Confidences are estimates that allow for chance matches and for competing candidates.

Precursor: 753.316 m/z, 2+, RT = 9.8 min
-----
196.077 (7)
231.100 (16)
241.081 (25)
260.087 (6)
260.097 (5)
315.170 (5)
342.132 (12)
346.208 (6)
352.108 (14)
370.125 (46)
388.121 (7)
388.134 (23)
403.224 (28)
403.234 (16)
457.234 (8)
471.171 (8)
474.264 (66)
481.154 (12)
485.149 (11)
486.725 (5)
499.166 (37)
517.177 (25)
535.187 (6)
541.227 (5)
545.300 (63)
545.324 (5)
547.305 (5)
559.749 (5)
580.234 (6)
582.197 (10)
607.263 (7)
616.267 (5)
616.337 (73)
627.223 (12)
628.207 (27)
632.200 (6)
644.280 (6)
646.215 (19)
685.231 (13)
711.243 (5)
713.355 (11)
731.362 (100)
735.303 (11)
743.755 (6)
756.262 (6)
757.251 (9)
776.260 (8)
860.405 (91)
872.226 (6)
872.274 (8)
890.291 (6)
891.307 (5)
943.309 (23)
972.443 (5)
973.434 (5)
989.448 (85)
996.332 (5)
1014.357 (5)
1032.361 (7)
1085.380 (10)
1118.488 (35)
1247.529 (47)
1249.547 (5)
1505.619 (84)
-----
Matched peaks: 241.081 -> b2-H2O; 346.208 -> y3; 370.125 -> b3-H2O; 388.134 -> b3; 403.224 -> y4; 457.234 -> y5-NH3; 474.264 -> y5; 499.166 -> b4-H2O; 517.177 -> b4; 545.300 -> y6; 559.749 -> y11++; 616.337 -> y7; 628.207 -> b5-H2O; 646.215 -> b5; 713.355 -> y8-H2O; 731.362 -> y8; 757.251 -> b6-H2O; 860.405 -> y9; 872.274 -> b7-H2O; 890.291 -> b7; 943.309 -> b8-H2O; 989.448 -> y10; 1014.357 -> b9-H2O; 1032.361 -> b9; 1085.380 -> b10-H2O; 1118.488 -> y11; 1247.529 -> y12; 1505.619 -> precursor
Candidate: EEEEEEDAAAGQAK, 0.99
Mods: none
Formula: C59H92N16O30
Backbone bonds with an ion: 10 of 13
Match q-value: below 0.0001
Protein: Calreticulin (CALR, P52193)
Position in protein: 401-414
Stretches of unproven order: Q12-K14

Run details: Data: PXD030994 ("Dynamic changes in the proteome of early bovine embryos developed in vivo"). Organism(s): Bos taurus. Embryo pools lysed, reduced, alkylated and Trypsin/LysC digested with PreOmics iST kit; one embryo-equivalent (~300 ng) on Aurora C18 nanoLC column, 120 min gradient, timsTOF Pro DDA-PASEF; spectral counting quantification. The digesting enzyme was trypsin. Instrument for these spectra: timsTOF Pro.